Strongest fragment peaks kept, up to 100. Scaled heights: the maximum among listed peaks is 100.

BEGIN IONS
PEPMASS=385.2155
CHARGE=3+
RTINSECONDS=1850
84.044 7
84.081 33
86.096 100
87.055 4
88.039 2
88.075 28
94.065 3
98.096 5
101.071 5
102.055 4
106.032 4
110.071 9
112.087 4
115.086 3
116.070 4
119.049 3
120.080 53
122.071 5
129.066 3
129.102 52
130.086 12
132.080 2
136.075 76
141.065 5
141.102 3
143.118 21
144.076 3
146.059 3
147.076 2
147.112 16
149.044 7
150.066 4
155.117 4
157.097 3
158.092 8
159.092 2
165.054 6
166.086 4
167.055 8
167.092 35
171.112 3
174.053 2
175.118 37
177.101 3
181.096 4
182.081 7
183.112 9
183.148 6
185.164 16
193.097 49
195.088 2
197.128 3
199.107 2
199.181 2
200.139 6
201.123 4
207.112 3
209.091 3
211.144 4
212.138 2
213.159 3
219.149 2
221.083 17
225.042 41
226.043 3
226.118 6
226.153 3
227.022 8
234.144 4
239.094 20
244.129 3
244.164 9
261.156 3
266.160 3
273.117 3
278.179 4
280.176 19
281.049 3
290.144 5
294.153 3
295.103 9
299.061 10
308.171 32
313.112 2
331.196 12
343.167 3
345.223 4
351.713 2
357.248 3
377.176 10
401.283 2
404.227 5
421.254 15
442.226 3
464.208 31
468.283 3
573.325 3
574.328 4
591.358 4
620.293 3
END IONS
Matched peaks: 175.118 is y_1; 290.144 is y_2; 377.176 is y_3; 464.208 is y_4; 620.293 is y_6; 195.088 is b_1; 308.171 is b_2; 421.254 is b_3; 591.358 is b_5; 158.092 is y_1-NH3; 273.117 is y_2-NH3; 167.092 is a_1; 280.176 is a_2; 226.118 is int. GVS-H2O; 244.129 is int. GVS; 86.096 is imm L/I; 88.039 is imm D; 110.071 is imm H; 112.087 is imm R-NH3
Peptide: (+57.02)-HLIIGVSSDR (moderate); or H(+57.02)LIIGVSSDR (very weak)
Observed mass: 1152.625 Da

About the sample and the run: Recorded for this sample: genotype: wild type. Proteins were cut into peptides with trypsin. Acquired with HCD fragmentation.